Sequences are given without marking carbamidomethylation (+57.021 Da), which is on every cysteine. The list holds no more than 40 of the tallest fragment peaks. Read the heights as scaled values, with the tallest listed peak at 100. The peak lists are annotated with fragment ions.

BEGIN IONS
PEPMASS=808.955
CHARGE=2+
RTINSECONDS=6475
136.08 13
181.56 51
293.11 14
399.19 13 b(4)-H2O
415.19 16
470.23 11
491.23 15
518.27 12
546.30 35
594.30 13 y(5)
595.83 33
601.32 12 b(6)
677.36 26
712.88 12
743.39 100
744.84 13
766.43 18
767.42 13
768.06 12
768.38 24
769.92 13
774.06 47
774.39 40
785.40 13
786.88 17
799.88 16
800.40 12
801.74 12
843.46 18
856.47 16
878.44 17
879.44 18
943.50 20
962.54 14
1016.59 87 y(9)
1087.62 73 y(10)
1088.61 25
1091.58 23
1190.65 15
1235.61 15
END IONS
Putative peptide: LESSIAPIVIFASNR
Posterior probability: 0.60

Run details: Species: Mus musculus. Sample conditions: strain: immortalized bone-marrow-derived macrophages (iBMDM); material: cells; genotype: wild type; treatment: Pam3CSK4 priming then transfected Kdo2-lipid A (double stimulation); time: 6 h priming then 24 h transfection. enzyme=trypsin. Acquired on LTQ Orbitrap Elite with HCD.